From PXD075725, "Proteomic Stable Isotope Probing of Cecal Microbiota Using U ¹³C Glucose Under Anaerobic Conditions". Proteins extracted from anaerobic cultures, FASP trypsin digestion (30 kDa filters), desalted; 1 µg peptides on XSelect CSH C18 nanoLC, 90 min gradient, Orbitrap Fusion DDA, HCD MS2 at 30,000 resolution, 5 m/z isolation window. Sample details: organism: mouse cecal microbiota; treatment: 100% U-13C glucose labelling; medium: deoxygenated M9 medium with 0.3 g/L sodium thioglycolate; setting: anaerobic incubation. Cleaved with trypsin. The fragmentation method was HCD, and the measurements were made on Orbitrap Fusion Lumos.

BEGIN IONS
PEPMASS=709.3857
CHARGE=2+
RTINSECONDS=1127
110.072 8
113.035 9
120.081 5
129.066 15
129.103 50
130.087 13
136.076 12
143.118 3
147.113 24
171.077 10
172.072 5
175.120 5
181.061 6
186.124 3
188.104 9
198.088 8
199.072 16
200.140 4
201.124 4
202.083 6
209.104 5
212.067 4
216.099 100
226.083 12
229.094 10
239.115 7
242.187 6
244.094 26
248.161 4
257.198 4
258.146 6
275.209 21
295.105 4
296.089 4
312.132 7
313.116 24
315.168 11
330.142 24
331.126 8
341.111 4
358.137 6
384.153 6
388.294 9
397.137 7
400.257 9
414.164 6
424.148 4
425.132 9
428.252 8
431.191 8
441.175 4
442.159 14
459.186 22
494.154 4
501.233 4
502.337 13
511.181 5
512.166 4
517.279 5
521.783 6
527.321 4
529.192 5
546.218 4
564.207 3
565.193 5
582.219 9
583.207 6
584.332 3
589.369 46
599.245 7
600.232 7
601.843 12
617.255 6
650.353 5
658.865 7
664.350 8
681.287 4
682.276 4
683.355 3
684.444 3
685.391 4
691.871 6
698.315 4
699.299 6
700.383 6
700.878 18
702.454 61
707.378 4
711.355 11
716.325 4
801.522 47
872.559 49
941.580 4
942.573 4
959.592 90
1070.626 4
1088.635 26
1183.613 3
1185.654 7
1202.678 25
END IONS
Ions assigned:
  147.113 y1
  275.209 y2
  388.294 y3
  502.337 y4
  589.369 y5
  702.454 y6
  801.522 y7
  872.559 y8
  959.592 y9
  1088.635 y10
  1202.678 y11
  601.843 y11²⁺
  658.865 y12²⁺
  216.099 b2
  330.142 b3
  459.186 b4
  546.218 b5
  617.255 b6
  716.325 b7
  129.103 y1-H2O
  130.087 y1-NH3
  257.198 y2-H2O
  684.444 y6-H2O
  941.580 y9-H2O
  942.573 y9-NH3
  1070.626 y10-H2O
  1185.654 y11-NH3
  650.353 y12-NH3²⁺
  198.088 b2-H2O
  199.072 b2-NH3
  312.132 b3-H2O
  313.116 b3-NH3
  441.175 b4-H2O
  442.159 b4-NH3
  529.192 b5-NH3
  599.245 b6-H2O
  600.232 b6-NH3
  698.315 b7-H2O
  699.299 b7-NH3
  188.104 a2
  431.191 a4
  700.383 precursor-H2O²⁺
  700.878 precursor-NH3²⁺
  201.124 LS internal
  202.083 SN internal
  226.083 NE-H2O internal
  229.094 NN internal
  242.187 LK internal
  244.094 NE internal
  258.146 SAV internal
  315.168 LSN internal
  331.126 NES internal
  358.137 NNE internal
  428.252 LSNL internal
Peptide matches:
  TNNESAVLSNLKK (0.99)
PTMs: none
Molecular formula: C59H104N18O22
Calculated monoisotopic mass: 1416.7573 Da
Intensity explained: 78%
Bond coverage: 12 of 12
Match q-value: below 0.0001
Precursor neutral mass: 1416.757 Da
Stretches of unproven order: none